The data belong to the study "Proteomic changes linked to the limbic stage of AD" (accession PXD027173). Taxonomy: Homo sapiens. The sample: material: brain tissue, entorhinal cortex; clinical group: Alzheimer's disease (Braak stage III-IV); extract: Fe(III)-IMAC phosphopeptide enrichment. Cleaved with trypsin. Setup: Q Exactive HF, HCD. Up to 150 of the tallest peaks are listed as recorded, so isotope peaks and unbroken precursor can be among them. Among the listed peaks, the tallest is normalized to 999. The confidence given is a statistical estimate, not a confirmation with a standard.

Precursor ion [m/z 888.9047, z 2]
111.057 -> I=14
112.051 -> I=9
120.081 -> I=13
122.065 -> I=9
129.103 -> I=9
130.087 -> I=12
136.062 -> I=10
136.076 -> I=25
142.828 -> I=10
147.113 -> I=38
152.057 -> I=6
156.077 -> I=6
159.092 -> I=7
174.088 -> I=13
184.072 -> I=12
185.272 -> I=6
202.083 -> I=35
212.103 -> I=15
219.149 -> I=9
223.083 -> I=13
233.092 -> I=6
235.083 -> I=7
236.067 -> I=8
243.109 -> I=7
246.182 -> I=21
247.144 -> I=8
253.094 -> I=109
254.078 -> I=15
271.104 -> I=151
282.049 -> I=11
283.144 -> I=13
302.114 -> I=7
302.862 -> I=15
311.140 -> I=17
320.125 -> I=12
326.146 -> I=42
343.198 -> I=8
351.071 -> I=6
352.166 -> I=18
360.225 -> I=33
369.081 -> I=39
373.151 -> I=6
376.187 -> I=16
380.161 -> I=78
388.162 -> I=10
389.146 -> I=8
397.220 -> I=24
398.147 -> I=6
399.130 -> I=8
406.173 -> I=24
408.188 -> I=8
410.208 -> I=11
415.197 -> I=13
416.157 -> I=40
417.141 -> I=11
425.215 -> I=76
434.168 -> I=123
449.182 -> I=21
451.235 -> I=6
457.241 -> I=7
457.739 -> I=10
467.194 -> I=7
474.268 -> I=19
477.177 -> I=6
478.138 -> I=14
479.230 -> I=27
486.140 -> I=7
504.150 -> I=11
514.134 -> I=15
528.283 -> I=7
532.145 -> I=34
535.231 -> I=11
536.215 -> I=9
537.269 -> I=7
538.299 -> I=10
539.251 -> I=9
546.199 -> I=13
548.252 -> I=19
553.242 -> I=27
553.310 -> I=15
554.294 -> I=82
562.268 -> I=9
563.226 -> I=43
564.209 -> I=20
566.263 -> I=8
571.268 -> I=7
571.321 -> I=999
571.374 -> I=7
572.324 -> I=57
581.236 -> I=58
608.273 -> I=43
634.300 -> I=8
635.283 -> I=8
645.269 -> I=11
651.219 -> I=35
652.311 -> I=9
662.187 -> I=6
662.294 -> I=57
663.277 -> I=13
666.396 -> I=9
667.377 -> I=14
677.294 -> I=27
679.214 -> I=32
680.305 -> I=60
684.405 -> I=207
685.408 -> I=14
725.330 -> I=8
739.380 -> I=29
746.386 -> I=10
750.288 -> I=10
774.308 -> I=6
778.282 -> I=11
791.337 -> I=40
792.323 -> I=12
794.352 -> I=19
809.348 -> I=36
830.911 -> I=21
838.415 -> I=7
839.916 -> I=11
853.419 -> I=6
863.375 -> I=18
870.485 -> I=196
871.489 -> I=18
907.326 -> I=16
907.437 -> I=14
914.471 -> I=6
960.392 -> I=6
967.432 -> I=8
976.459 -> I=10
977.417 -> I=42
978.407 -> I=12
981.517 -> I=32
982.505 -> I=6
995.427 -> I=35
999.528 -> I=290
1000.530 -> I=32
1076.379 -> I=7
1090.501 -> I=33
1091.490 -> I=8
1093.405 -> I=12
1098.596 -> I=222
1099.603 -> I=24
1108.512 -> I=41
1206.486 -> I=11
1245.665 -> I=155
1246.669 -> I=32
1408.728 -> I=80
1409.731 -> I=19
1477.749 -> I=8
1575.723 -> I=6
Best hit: NSS[Phospho]YFVEWIPNNVK (tentative, 55%); else NS[Phospho]SYFVEWIPNNVK (tentative, 45%)
The peaks do not settle the modification site.
Marked peaks (best match):
y1 +K	147.11
y2 +V	246.18
y3 +N	360.23
y4 +N	474.27
y5 +P	571.32
y6 +I	684.41
y7 +W	870.49
y8 +E	999.53
y9 +V	1098.60
y10 +F	1245.67
y11 +Y	1408.73
y12 +S[Phospho]	1575.72
b2 +NS	202.08
b3 +S[Phospho]	369.08
b4 +Y	532.15
b5 +F	679.21
b6 +V	778.28
b7 +E	907.33
b8 +W	1093.41
b9 +I	1206.49
y1-H2O	129.10
y1-NH3	130.09
y3-NH3	343.20
y4-NH3	457.24
y5-NH3	554.29
y6-NH3	667.38
y8-H2O	981.52
y8-NH3	982.51
y12-H3PO4	1477.75
y12-H3PO4++	739.38
b2-H2O	184.07
b3-H3PO4	271.10
b3-H2O	351.07
b4-H3PO4	434.17
b4-H2O	514.13
b5-H3PO4	581.24
b5-NH3	662.19
b6-H3PO4	680.31
b7-H3PO4	809.35
b8-H3PO4	995.43
b8-NH3	1076.38
b9-H3PO4	1108.51
a2	174.09
a4	504.15
a5	651.22
a6	750.29
precursor-H3PO4++	839.92
int. PN	212.10
int. FV-CO	219.15
int. FV	247.14
int. YF-CO	283.14
int. YF	311.14
int. PNN	326.15
int. FVE	376.19
int. YFV	410.21
int. VEW	415.20
int. PNNV	425.22
int. S[Phospho]YF	478.14
int. VEWI	528.28
int. YFVE	539.25
int. FVEW	562.27
imm. F	120.08
imm. Y	136.08
imm. W	159.09
y5 M+1	572.32
y6 M+1	685.41
y7 M+1	871.49
y8 M+1	1000.53
y9 M+1	1099.60
y10 M+1	1246.67
y11 M+1	1409.73